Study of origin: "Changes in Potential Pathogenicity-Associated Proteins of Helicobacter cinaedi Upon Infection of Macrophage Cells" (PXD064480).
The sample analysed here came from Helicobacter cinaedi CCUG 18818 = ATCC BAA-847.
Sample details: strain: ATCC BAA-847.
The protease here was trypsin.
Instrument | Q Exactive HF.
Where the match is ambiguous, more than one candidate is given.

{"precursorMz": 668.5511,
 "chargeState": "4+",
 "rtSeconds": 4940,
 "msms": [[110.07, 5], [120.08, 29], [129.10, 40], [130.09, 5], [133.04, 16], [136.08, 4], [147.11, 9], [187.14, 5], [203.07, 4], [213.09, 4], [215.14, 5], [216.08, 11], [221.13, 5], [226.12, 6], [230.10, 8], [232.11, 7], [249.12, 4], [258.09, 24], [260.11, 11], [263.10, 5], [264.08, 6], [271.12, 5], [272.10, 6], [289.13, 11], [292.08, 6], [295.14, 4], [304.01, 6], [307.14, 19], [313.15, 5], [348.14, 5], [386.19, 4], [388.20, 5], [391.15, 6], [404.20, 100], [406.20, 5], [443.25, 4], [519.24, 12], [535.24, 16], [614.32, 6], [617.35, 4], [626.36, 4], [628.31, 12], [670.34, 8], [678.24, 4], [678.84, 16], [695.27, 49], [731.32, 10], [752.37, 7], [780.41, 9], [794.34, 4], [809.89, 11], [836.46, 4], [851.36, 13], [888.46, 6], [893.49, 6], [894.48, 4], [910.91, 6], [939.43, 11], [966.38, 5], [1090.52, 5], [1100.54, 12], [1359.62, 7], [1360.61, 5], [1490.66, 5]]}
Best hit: KC(+57.02)VMPDTRPGITFDSDGVC(+57.02)MPC(+57.02)K, firm
Modifications: carbamidomethylation on C2, carbamidomethylation on C19 and carbamidomethylation on C22 | Molecular formula: C110H179N31O36S5 | Monoisotopic mass: 2670.1733 Da | Error: +0.8 ppm | Bonds covered: 16 of 22 | Neutral mass: 2670.175 Da
Assignments: {"120.08": "imm(F)", "129.10": "y(1)-H2O", "130.09": "y(1)-NH3", "133.04": "imm(C(cam))", "147.11": "y(1)", "187.14": "IT-CO internal", "203.07": "DS internal", "213.09": "PD internal", "215.14": "IT internal", "221.13": "TF-CO internal", "230.10": "PC(+57.02)-CO internal", "249.12": "TF internal", "258.09": "PC(+57.02) internal", "263.10": "FD internal", "264.08": "C(+57.02)M-CO internal", "271.12": "b(2)-H2O", "272.10": "b(2)-NH3", "289.13": "b(2)", "292.08": "C(+57.02)M internal", "307.14": "y(2)", "348.14": "y(5) 2+", "386.19": "y(3)-H2O", "388.20": "b(3)", "391.15": "C(+57.02)VM internal", "404.20": "y(3)", "519.24": "b(4)", "535.24": "y(4)", "628.31": "b(11) 2+", "678.24": "y(5)-NH3", "678.84": "b(12) 2+", "695.27": "y(5)", "731.32": "b(6)", "752.37": "b(13) 2+", "794.34": "y(6)", "809.89": "b(14) 2+", "851.36": "y(7)", "939.43": "b(17) 2+", "966.38": "y(8)"}